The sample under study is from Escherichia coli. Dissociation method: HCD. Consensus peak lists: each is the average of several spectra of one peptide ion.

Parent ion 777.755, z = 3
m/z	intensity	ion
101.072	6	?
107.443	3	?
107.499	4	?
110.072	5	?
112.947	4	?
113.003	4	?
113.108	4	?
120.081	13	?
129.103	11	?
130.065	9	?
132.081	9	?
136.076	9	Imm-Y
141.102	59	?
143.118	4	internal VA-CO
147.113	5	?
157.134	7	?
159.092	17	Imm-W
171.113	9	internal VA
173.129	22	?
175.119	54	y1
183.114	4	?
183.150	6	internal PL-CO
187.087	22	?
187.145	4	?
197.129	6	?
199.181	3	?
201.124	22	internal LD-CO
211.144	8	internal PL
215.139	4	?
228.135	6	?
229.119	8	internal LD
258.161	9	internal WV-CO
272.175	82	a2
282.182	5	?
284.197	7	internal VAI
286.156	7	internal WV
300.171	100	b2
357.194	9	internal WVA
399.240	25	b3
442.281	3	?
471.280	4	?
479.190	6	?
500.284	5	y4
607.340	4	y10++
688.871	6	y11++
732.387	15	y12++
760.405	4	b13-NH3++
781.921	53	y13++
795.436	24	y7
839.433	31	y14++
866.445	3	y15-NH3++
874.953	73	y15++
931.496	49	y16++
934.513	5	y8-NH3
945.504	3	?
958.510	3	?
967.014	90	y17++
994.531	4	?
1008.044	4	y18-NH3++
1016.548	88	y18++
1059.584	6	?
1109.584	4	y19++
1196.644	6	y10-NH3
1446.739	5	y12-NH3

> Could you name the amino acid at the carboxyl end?
Arginine, R.

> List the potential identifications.
LWVAIADVSYYVRPPTPLDR (prob. 99%)